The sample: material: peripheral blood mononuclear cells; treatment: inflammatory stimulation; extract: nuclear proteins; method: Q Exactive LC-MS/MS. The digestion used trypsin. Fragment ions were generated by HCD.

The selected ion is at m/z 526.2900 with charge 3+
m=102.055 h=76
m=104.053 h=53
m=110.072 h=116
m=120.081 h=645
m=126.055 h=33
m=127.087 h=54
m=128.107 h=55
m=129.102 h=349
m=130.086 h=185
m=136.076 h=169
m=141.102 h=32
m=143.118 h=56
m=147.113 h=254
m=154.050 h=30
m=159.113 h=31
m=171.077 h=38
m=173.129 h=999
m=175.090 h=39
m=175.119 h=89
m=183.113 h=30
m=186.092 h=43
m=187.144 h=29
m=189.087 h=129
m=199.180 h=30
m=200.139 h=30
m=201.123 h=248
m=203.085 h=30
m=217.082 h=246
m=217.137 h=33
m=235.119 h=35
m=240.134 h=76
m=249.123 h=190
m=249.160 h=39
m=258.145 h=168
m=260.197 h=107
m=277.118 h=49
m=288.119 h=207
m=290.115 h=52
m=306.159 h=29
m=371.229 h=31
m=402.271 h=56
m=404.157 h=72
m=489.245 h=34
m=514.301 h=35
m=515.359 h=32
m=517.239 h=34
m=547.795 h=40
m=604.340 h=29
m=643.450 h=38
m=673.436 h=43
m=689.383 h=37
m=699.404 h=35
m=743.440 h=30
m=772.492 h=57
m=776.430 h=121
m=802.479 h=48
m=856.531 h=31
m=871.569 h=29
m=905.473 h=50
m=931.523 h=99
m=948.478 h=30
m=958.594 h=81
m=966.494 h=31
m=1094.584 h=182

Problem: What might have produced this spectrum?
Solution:
- SLSEAMSVEKIAAIK - confident, 99%

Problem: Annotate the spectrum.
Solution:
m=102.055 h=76 imm(E)
m=104.053 h=53 imm(M)
m=110.072 h=116 n/a
m=120.081 h=645 n/a
m=126.055 h=33 n/a
m=127.087 h=54 n/a
m=128.107 h=55 n/a
m=129.102 h=349 y1-H2O
m=130.086 h=185 y1-NH3
m=136.076 h=169 n/a
m=141.102 h=32 n/a
m=143.118 h=56 n/a
m=147.113 h=254 y1
m=154.050 h=30 n/a
m=159.113 h=31 n/a
m=171.077 h=38 n/a
m=173.129 h=999 a2
m=175.090 h=39 n/a
m=175.119 h=89 n/a
m=183.113 h=30 b2-H2O
m=186.092 h=43 n/a
m=187.144 h=29 n/a
m=189.087 h=129 n/a
m=199.180 h=30 n/a
m=200.139 h=30 n/a
m=201.123 h=248 b2
m=203.085 h=30 n/a
m=217.082 h=246 n/a
m=217.137 h=33 n/a
m=235.119 h=35 n/a
m=240.134 h=76 n/a
m=249.123 h=190 n/a
m=249.160 h=39 n/a
m=258.145 h=168 n/a
m=260.197 h=107 y2
m=277.118 h=49 n/a
m=288.119 h=207 internal SEA
m=290.115 h=52 internal AMS
m=306.159 h=29 n/a
m=371.229 h=31 internal EKI
m=402.271 h=56 y4
m=404.157 h=72 n/a
m=489.245 h=34 n/a
m=514.301 h=35 n/a
m=515.359 h=32 y5
m=517.239 h=34 n/a
m=547.795 h=40 n/a
m=604.340 h=29 n/a
m=643.450 h=38 y6
m=673.436 h=43 n/a
m=689.383 h=37 n/a
m=699.404 h=35 n/a
m=743.440 h=30 n/a
m=772.492 h=57 y7
m=776.430 h=121 n/a
m=802.479 h=48 n/a
m=856.531 h=31 n/a
m=871.569 h=29 y8
m=905.473 h=50 n/a
m=931.523 h=99 n/a
m=948.478 h=30 n/a
m=958.594 h=81 y9
m=966.494 h=31 n/a
m=1094.584 h=182 n/a

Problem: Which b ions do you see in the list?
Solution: b2.

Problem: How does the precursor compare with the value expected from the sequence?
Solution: The theoretical m/z is 526.2920, which gives an error of -3.8 ppm.

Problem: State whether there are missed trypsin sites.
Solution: After K10; 1 in total.